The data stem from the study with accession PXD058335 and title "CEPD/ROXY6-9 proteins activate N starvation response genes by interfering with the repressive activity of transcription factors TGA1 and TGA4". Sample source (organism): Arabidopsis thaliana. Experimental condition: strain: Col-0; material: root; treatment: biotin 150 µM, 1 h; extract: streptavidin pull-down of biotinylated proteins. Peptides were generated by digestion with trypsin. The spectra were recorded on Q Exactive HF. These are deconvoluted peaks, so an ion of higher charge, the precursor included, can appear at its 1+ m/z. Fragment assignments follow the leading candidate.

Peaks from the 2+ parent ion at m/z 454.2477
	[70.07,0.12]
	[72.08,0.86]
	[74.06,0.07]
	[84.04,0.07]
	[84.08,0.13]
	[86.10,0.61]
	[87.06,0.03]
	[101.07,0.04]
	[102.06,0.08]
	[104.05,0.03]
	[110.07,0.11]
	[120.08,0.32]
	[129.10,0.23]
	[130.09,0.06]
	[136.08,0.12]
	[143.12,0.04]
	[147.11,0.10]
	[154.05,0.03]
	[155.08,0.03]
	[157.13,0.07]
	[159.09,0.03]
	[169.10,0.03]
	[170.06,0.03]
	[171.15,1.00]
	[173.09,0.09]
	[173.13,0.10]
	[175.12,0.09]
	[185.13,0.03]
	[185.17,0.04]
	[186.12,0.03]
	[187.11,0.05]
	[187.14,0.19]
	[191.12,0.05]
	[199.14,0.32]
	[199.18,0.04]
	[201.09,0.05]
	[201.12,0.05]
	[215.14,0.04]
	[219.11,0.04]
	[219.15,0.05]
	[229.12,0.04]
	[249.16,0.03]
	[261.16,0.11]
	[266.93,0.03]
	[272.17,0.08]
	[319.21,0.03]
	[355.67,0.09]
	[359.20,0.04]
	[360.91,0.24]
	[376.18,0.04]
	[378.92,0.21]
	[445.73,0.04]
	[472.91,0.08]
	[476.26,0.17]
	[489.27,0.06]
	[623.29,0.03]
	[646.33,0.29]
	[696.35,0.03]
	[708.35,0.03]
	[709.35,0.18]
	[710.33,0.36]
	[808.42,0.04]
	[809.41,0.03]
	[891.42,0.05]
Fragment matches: 147.11 (y1) | 261.16 (y2) | 376.18 (y3) | 489.27 (y4) | 709.35 (y6) | 808.42 (y7) | 199.14 (b2) | 129.10 (y1-H2O) | 130.09 (y1-NH3) | 171.15 (a2) | 201.12 (int. LD-CO) | 229.12 (int. LD) | 72.08 (imm V) | 84.08 (imm K-NH3) | 86.10 (imm L/I) | 87.06 (imm N) | 136.08 (imm Y)
ID: VVGYLDNK
Probability correct: 0.99
Alternatives: none
Modified residues: none | Theoretical neutral mass: 906.4811 Da | Error: -0.3 ppm | Intensity explained: 51% | Cleavages seen: 6 of 7